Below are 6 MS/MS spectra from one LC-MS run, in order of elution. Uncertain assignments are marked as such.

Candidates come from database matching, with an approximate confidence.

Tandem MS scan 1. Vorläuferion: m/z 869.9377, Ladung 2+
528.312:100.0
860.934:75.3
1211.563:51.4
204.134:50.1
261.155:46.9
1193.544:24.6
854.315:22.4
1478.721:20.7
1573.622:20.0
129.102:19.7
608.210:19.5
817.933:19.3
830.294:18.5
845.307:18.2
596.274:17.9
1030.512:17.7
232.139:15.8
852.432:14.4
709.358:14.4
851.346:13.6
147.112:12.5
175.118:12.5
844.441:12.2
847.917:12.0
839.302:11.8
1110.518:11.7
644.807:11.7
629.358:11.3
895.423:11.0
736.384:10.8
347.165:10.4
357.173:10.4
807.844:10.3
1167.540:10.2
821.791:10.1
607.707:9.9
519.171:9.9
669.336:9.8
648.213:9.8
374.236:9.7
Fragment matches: 528.312 = y6, 860.934 = p-H2O++, 1211.563 = b12, 204.134 = y2, 261.155 = y3, 1193.544 = b12-H2O, 1478.721 = b15, 129.102 = y1-H2O, 596.274 = b6, 1030.512 = y11, 709.358 = b7, 147.112 = y1, 844.441 = y9, 1110.518 = b11, 629.358 = y7, 895.423 = b9, 669.336 = y13++, 374.236 = y4
Proposed peptides:
- ASATAH[Carbamidomethyl]IGETNTPGLGGK | 80%
- [Carbamidomethyl]-ASATAHIGETNTPGLGGK | 10%

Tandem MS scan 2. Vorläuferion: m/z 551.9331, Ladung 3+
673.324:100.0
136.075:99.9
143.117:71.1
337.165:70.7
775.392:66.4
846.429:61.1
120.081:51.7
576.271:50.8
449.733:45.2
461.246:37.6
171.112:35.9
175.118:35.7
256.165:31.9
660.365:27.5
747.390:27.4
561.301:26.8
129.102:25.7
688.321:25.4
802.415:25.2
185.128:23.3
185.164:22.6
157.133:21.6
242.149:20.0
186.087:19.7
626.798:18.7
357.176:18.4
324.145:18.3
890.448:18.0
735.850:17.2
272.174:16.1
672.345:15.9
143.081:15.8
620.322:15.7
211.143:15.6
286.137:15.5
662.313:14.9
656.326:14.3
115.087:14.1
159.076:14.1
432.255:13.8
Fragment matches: 673.324 = y7, 136.075 = imm Y, 143.117 = a2, 337.165 = y7++, 576.271 = y6, 461.246 = y5, 171.112 = b2, 175.118 = y1, 357.176 = b4, 286.137 = b3, 159.076 = internal-TG
Proposed peptides:
- AVDAVYAQYPN[Deamidated]GATGR | 90%

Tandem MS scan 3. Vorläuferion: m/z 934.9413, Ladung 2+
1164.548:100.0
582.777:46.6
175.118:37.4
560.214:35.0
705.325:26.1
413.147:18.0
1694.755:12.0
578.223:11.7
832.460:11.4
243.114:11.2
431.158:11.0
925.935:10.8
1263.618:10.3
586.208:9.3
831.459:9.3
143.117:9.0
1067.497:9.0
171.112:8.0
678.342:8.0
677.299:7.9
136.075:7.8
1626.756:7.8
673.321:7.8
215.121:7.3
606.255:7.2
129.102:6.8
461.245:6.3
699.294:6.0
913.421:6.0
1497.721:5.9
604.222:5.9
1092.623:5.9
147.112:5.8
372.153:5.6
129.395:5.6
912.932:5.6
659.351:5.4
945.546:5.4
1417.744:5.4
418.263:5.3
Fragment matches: nothing assigned
Proposed peptides: none found

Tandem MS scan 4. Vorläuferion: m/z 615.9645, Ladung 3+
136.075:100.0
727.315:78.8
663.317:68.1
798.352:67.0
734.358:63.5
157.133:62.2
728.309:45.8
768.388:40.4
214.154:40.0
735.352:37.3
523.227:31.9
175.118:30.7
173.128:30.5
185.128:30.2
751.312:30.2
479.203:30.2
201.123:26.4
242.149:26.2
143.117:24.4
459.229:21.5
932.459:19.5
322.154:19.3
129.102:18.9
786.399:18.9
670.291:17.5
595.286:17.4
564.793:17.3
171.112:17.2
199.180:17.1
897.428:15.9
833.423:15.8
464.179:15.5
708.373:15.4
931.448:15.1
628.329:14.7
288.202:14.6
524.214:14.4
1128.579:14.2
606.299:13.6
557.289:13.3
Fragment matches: 136.075 = imm Y, 727.315 = y6, 663.317 = y6-CH4SO, 798.352 = y7, 734.358 = y7-CH4SO, 768.388 = b8-H2O, 214.154 = a2, 523.227 = y4, 175.118 = y1, 173.128 = internal-LS-CO, 201.123 = internal-LS, 242.149 = b2, 143.117 = internal-VA-CO, 459.229 = y4-CH4SO, 322.154 = y2, 786.399 = b8, 670.291 = y5, 171.112 = internal-VA, 897.428 = y8, 833.423 = y8-CH4SO, 931.448 = b9-H2O, 628.329 = b6, 606.299 = y5-CH4SO, 557.289 = b5
Proposed peptides:
- [Carbamidomethyl]-ALSIDAGTYVAGFSNM[Oxidation]R | 45%
- ALSID[Carbamidomethyl]AGTYVAGFSNM[Oxidation]R | 15%

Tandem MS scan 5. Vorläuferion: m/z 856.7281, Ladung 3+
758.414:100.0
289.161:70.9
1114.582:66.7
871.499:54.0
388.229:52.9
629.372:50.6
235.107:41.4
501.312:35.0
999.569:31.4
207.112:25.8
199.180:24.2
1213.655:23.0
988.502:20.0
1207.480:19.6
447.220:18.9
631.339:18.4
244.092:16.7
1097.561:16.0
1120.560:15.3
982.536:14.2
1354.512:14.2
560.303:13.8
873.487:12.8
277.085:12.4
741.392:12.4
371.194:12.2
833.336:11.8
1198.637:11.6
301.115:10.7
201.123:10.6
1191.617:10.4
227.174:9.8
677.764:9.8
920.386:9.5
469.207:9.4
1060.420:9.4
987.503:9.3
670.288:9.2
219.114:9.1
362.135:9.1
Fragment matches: 758.414 = y6, 289.161 = y2, 1114.582 = y9, 871.499 = y7, 388.229 = y3, 629.372 = y5, 235.107 = b2, 501.312 = y4, 207.112 = a2, 1213.655 = y10, 1207.480 = b12, 244.092 = internal-DQ, 1097.561 = y9-NH3, 982.536 = y8-NH3, 1354.512 = b13, 277.085 = internal-EM[Oxidation], 741.392 = y6-NH3, 371.194 = y6-NH3++, 833.336 = b8, 920.386 = b9, 469.207 = b4, 670.288 = b7, 219.114 = internal-AF, 362.135 = internal-M[Oxidation]VD
Proposed peptides:
- YAFSGGSYSSAEM[Oxidation]VDQLEQLVNR selected as M+1 | 99%

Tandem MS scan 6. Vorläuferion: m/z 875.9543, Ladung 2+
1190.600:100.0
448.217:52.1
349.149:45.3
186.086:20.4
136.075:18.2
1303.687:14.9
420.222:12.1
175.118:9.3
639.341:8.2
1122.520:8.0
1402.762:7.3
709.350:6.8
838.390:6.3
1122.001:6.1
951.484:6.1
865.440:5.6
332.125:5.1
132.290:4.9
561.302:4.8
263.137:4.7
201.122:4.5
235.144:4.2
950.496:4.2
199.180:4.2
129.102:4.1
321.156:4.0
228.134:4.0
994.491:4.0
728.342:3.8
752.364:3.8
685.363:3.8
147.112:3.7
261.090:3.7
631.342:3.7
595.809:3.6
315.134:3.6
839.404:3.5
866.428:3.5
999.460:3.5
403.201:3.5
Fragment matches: 1190.600 = y10, 448.217 = b4, 349.149 = b3, 186.086 = b2, 136.075 = imm Y, 1303.687 = y11, 420.222 = a4, 175.118 = y1, 1402.762 = y12, 865.440 = y7, 561.302 = b5, 263.137 = internal-YV, 201.122 = internal-IS, 235.144 = internal-YV-CO, 321.156 = a3, 994.491 = y8, 752.364 = y6, 595.809 = y10++
Proposed peptides:
- [Carbamidomethyl]-AGYVIPVEISVFEDR | 75%

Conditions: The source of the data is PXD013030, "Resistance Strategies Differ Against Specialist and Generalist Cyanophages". Sample details: organism: Synechococcus; treatment: cyanophage infection. The digestion used trypsin. Spectra were acquired by HCD fragmentation; the instrument was Q Exactive.